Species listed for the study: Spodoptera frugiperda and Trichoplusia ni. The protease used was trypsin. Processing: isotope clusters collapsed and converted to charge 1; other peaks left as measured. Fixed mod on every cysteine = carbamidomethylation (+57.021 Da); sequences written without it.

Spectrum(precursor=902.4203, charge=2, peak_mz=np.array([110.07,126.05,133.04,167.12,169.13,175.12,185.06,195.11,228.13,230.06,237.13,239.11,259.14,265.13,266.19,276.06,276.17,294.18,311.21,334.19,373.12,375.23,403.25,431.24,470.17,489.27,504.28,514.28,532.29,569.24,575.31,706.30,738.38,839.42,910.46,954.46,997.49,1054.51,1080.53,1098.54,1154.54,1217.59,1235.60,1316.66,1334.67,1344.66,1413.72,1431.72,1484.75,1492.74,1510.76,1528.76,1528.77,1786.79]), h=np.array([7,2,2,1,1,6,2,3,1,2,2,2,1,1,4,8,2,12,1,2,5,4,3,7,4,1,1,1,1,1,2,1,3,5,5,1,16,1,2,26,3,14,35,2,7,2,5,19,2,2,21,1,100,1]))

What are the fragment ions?
175.12 y(1)
276.17 y(2)
375.23 y(3)
504.28 y(4)
575.31 y(5)
738.38 y(6)
839.42 y(7)
910.46 y(8)
997.49 y(9)
1098.54 y(10)
1235.60 y(11)
1334.67 y(12)
1431.72 y(13)
1528.77 y(14)
276.06 b(2)
373.12 b(3)
470.17 b(4)
569.24 b(5)
706.30 b(6)
259.14 y(2)-NH3
1080.53 y(10)-H2O
1217.59 y(11)-H2O
1316.66 y(12)-H2O
1413.72 y(13)-H2O
1510.76 y(14)-H2O
133.04 a(1)
167.12 int. PP-CO
195.11 int. PP
237.13 int. VH
239.11 int. HT
294.18 int. PPV
334.19 int. PVH
431.24 int. PPVH
532.29 int. PPVHT
110.07 imm(H)

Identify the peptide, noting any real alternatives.
1. CDPPVHTSATYAEVTR [near certain, 99%]

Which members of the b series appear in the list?
b2, b3, b4, b5 and b6.

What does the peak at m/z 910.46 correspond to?
m/z 910.46 is due to y(8), that is, the last 8 residues (ATYAEVTR), charge 1+.